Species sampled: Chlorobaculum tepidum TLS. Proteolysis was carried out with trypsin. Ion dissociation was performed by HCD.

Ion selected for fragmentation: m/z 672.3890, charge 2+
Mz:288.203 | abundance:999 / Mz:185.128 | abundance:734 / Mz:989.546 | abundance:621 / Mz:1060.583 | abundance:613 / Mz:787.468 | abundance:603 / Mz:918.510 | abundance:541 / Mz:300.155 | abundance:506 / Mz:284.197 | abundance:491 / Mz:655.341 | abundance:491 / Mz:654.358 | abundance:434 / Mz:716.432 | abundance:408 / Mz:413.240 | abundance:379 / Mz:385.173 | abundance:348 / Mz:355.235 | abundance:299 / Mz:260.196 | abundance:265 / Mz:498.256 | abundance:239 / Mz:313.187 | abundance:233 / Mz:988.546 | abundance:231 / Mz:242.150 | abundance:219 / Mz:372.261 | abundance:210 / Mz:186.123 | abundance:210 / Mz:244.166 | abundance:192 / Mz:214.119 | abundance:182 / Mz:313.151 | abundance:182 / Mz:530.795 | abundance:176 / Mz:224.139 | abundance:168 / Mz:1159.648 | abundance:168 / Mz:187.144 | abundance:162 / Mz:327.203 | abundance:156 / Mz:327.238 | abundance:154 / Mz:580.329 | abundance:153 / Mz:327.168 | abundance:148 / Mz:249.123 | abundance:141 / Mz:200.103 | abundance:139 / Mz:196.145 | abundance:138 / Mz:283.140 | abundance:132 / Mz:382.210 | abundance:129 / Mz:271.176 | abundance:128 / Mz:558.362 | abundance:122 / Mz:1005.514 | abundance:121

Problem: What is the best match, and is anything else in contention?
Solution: ALVAAMASASVKPK [0.99]

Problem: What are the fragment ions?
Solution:
y2	244.166
y3	372.261
y5	558.362
y7	716.432
y8	787.468
y9	918.510
y10	989.546
y11	1060.583
y11++	530.795
y12	1159.648
y12++	580.329
b2	185.128
b3	284.197
b4	355.235
a4	327.238
internal-VAA	242.150

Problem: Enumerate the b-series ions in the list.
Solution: b2, b3 and b4.

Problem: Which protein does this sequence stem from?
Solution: TIGR01777 family protein (CT0131, Q8KG37), residues 102 to 115.

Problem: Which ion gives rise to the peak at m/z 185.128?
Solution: m/z 185.128, ion b2, the first 2 residues (AL), charge 1+.

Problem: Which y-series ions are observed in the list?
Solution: y2, y3, y5, y7, y8, y9, y10, y11 and y12.